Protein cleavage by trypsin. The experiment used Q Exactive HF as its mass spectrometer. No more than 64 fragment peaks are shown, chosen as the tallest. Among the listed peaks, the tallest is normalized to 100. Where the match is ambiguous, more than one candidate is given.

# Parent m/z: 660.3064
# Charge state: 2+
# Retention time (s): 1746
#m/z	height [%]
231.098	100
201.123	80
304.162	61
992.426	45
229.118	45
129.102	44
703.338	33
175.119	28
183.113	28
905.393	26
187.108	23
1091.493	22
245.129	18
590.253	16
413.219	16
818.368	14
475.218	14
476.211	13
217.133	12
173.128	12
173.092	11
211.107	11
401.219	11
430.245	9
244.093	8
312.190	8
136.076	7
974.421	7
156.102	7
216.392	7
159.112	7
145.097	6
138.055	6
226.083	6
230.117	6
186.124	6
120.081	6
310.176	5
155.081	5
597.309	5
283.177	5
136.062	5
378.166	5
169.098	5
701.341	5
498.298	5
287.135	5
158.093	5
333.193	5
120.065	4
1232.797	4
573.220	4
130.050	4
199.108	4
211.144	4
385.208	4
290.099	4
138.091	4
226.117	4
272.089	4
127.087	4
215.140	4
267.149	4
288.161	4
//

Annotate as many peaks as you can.
y1 +R: 175.119
y2 +E: 304.162
y4 +GD: 476.211
y5 +N: 590.253
y6 +L: 703.338
y7 +D: 818.368
y8 +S: 905.393
y9 +S: 992.426
y10 +V: 1091.493
b2 +EV: 229.118
y1-NH3: 158.093
y2-NH3: 287.135
y5-NH3: 573.220
y9-H2O: 974.421
b2-H2O: 211.107
b3-H2O: 310.176
a2: 201.123
int(VS-CO): 159.112
int(VS-H2O): 169.098
int(VS): 187.108
int(SSD-H2O): 272.089
int(SSD): 290.099

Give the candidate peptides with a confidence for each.
1. EVVSSDLNGDER (confidence 0.99)

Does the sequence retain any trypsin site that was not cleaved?
Missed cleavages: none.

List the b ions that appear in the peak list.
b2.